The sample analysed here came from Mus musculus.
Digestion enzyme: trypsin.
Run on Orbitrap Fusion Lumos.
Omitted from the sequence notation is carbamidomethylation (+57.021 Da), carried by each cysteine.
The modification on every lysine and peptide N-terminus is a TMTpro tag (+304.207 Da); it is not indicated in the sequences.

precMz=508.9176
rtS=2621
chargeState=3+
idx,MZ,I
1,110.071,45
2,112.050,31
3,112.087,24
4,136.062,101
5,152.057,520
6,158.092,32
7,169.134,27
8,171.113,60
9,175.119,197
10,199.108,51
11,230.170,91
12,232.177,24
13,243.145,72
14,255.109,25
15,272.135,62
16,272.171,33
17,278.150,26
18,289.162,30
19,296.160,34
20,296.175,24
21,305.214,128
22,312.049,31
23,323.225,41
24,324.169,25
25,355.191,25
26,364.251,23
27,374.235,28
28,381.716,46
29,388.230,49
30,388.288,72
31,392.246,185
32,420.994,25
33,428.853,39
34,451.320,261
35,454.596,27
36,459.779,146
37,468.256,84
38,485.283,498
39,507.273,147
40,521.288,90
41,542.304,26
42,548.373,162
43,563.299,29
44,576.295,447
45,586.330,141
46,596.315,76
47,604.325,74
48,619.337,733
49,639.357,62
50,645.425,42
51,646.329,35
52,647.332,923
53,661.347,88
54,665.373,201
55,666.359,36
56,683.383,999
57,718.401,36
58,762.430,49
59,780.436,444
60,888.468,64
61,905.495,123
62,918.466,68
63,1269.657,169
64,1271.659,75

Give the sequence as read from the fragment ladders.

The precursor at m/z 508.9176 with charge 3+ has a neutral mass of 1523.731 Da.

For the y series, read from the C-terminus and start from water plus a proton (19.018):
y1 175.119: +156.101 = R
y2 289.162: +114.043 = N
y3 388.230: +99.068 = V
y4 485.283: +97.053 = P
y5 586.330: +101.047 = T
y6 683.383: +97.053 = P
y7 780.436: +97.053 = P
Intact peptide (MH+) less the final y ion: 744.30 = an unassigned stretch

For the b series, read from the N-terminus and start from a proton (1.007):
b1 392.246: +391.239 = S with the terminal +304.21
b2 507.273: +115.027 = D

Joining the ladders at b 507.273 and y 780.436: 238.04 = an unassigned stretch

Sequence with mass gaps: SD<gap 238.04>PPTPVNR.

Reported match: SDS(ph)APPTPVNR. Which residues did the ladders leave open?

S(ph)A accounts for the 238.04 gap (calc. 238.035).
Peptide mass: 1523.731 Da (calculated).

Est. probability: 99%
Labelled peaks: 112.087 = R-NH3 immonium | 158.092 = y1-NH3 | 171.113 = int PT-CO | 175.119 = y1 | 199.108 = int PT | 243.145 = y4++ | 272.135 = y2-NH3 | 278.150 = int PPT-H2O | 289.162 = y2 | 296.160 = int PPT | 305.214 = intact tag | 364.251 = a1 | 381.716 = y7-H2O++ | 388.230 = y3 | 392.246 = b1 | 468.256 = y4-NH3 | 485.283 = y4 | 507.273 = b2 | 576.295 = b3-H3PO4 | 586.330 = y5 | 647.332 = b4-H3PO4 | 665.373 = y6-H2O | 666.359 = y6-NH3 | 683.383 = y6 | 762.430 = y7-H2O | 780.436 = y7